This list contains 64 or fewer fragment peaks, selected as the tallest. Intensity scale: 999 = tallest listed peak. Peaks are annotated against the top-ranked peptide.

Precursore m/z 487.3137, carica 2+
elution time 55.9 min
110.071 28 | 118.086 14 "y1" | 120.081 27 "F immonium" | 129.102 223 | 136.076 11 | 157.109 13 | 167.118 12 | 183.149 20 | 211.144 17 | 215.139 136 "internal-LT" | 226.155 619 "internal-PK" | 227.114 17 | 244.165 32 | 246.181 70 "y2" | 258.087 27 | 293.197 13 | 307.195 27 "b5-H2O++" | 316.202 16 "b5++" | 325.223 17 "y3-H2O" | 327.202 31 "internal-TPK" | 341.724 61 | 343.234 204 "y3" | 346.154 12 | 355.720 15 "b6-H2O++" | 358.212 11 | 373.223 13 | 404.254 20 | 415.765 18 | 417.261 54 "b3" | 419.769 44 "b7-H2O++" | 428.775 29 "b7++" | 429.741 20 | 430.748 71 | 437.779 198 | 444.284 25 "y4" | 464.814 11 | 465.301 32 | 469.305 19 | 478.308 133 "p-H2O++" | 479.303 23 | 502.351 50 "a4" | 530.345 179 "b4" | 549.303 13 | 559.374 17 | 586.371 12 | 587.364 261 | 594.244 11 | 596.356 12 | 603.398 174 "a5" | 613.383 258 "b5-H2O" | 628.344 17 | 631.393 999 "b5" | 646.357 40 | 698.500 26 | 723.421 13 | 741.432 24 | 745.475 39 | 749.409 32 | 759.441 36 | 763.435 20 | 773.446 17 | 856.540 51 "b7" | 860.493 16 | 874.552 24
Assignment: RFLLTPKV
Conf.: very high
Also possible: none in contention
PTMs: none | Calculated monoisotopic mass: 972.6120 Da | Source protein: DnaJ homolog subfamily C member 13 (DNAJC13, O75165) | Location: 860-867 | Protein's organism: Homo sapiens

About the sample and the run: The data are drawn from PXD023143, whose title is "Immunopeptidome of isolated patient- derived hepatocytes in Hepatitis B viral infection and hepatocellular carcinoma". The specimen is from Homo sapiens. Sample details: extract: HLA-I bound peptides (immunoprecipitation). The peptides were measured without protease digestion. The instrument in this experiment was Orbitrap Fusion Lumos; ions were fragmented by HCD.